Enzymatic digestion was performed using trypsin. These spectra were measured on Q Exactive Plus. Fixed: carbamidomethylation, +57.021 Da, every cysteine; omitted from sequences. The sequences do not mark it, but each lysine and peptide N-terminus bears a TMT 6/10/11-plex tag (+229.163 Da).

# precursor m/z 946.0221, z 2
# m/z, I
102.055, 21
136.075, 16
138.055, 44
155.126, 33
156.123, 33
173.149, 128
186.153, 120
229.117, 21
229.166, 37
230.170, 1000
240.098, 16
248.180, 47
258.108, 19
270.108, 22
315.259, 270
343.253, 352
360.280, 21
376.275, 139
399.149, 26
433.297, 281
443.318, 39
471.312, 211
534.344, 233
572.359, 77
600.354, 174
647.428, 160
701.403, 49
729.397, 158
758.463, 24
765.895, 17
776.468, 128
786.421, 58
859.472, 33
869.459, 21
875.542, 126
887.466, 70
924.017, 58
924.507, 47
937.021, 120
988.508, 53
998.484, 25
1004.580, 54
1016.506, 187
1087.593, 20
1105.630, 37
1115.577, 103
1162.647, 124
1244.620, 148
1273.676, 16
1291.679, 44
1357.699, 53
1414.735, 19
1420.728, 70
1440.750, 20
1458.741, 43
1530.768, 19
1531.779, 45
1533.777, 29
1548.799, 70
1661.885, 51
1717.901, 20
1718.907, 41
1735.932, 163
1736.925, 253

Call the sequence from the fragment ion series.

From precursor m/z 946.0221 and charge 2+, the neutral mass comes to 1890.030 Da.

From a start of water plus a proton (19.018), the y ions read from the C-terminal end:
y1 376.275: +357.257 = K(+229.16)
y2 433.297: +57.022 = G
y3 534.344: +101.047 = T
y4 647.428: +113.084 = L/I
y5 776.468: +129.040 = E
y6 875.542: +99.074 = V
y7 1004.580: +129.038 = E
y8 1105.630: +101.050 = T
y9 1162.647: +57.017 = G
y11 1420.728: +258.081 = a gap consistent with E + E
y12 1548.799: +128.071 = Q
Remaining mass between the last y ion and MH+: 342.24 = L/I with the terminal +229.16

b ladder from the N-terminus, baseline proton = 1.007:
b1 343.253: +342.246 = L/I with the terminal +229.16
b2 471.312: +128.059 = Q
b3 600.354: +129.042 = E
b4 729.397: +129.043 = E
b5 786.421: +57.024 = G
b6 887.466: +101.045 = T
b7 1016.506: +129.040 = E
b8 1115.577: +99.071 = V
b9 1244.620: +129.043 = E
b10 1357.699: +113.079 = L/I
b11 1458.741: +101.042 = T
Taking water and the last b ion from MH+ leaves 414.29 = a gap that may be G + K(+229.16) (this step gives no order)

This spectrum was matched to IQEEGTEVELTGK, which has a computed mass of 1890.035 Da. The ladders do not distinguish L from I.

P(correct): 0.99
Matched peaks: imm(E) at 102.055 | EV internal at 229.117 | whole tag at 230.170 | QE-H2O internal at 240.098 | QE internal at 258.108 | a1 at 315.259 | b1 at 343.253 | y1 at 376.275 | y2 at 433.297 | a2 at 443.318 | b2 at 471.312 | y3 at 534.344 | a3 at 572.359 | b3 at 600.354 | y4 at 647.428 | a4 at 701.403 | b4 at 729.397 | y5-H2O at 758.463 | y12-H2O²⁺ at 765.895 | y5 at 776.468 | b5 at 786.421 | a6 at 859.472 | b6-H2O at 869.459 | y6 at 875.542 | b6 at 887.466 | p-H2O²⁺ at 937.021 | a7 at 988.508 | y7 at 1004.580 | b7 at 1016.506 | y8 at 1105.630 | b8 at 1115.577 | y9 at 1162.647 | b9 at 1244.620 | y10-H2O at 1273.676 | b10 at 1357.699 | y11 at 1420.728 | b11-H2O at 1440.750 | b11 at 1458.741 | y12-NH3 at 1531.779 | y12 at 1548.799